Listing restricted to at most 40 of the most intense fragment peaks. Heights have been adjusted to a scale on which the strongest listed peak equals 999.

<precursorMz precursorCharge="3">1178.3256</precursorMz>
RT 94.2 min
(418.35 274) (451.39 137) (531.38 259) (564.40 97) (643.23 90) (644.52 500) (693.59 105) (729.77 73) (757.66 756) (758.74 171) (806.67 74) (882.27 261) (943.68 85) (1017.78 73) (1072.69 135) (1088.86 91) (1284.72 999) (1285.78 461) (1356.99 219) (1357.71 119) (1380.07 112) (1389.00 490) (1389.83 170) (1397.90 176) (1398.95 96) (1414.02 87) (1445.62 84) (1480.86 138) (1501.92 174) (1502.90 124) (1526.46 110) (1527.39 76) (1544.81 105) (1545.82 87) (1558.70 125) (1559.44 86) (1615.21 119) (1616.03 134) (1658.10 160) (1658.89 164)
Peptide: (itraq8)-ILLLPYAGNELNM(ox)IIM(ox)LPDEHIELK(itraq8) (very strong)
Modified residues: an iTRAQ 8-plex tag on the N-terminus, oxidation on M13, oxidation on M16 and an iTRAQ 8-plex tag on K25 | Calculated mass: 3531.9546 Da | Share of listed intensity explained: 80% | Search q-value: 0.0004 | Source protein: Serpin B6 (Serpinb6a, A0ABK0LM84) | Location: 284-308 | Neutral mass: 3531.955 Da | Residues whose order the peaks leave open: P5-Y6, G8-N12, P18-D19
Annotated peaks: {"1284.72": "y8+", "757.66": "b4+", "644.52": "b3+", "1389.00": "y21++", "1285.78": "y8+ isotope", "418.35": "b1+", "882.27": "b13++", "531.38": "b2+", "1397.90": "y9+", "1501.92": "b11+ or y23++", "758.74": "b4+ isotope", "1658.10": "y11+", "451.39": "y1+", "1072.69": "y6+", "1616.03": "b12+", "1558.70": "y24++", "1544.81": "y10+", "693.59": "y3+", "564.40": "y2+", "1398.95": "y9+ isotope", "1088.86": "b7+", "643.23": "y8++", "1545.82": "y10+ isotope", "943.68": "y5+", "1445.62": "y22++", "806.67": "y4+", "729.77": "a4+", "1017.78": "b6+"}

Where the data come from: The sample derives from Rattus rattus. Experimental condition: material: INS-1E insulinoma cells; strain: INS-1E. Digestion protease: trypsin. Instrument and fragmentation method: LTQ Orbitrap Velos, CID. Fragments were measured at unit resolution, so match them within 0.5 m/z.